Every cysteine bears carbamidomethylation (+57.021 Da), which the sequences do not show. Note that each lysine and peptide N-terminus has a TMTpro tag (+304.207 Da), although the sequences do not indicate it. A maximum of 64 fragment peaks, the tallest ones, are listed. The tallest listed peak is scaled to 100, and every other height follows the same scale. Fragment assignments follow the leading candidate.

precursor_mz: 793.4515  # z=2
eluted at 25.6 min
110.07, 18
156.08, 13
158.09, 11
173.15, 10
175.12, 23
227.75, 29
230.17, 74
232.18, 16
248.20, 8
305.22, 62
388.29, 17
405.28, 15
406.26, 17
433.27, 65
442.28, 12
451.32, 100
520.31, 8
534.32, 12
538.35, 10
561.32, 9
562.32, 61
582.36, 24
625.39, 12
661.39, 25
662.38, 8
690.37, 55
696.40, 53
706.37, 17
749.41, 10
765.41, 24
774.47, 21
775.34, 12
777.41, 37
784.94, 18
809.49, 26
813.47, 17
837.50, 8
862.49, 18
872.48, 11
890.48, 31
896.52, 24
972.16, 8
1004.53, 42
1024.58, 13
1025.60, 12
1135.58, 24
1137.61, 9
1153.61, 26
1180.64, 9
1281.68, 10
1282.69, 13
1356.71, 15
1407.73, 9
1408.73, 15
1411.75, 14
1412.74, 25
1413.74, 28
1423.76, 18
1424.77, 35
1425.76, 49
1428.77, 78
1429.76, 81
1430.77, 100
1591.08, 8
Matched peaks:
451.32: y1+
582.36: y2+
696.40: y3+
809.49: y4+
896.52: y5+
1024.58: y6+
1153.61: y7+
433.27: b1+
562.32: b2+
690.37: b3+
777.41: b4+
890.48: b5+
1004.53: b6+
1135.58: b7+
872.48: b5-H2O+
405.28: a1+
534.32: a2+
662.38: a3+
749.41: a4+
862.49: a5+
784.94: precursor-NH3++
305.22: whole tag
Peptide call: QEQSLNMK, probability 0.99
Chemical formula: C55[13C]14H118N14[15N]4O21S
Precursor error: +5.9 ppm
Share of listed intensity explained: 44%
Cleavages seen: 7 of 7
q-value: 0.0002
Measured neutral mass: 1584.888 Da
Order not shown by the fragments: none

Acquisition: This one is from Homo sapiens. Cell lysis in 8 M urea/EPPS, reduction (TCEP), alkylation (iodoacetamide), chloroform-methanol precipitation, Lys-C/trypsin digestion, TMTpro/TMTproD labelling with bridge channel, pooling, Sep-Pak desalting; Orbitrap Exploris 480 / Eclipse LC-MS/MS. Sample details: material: cells. Peptides were generated by digestion with trypsin. How were the ions fragmented? By HCD.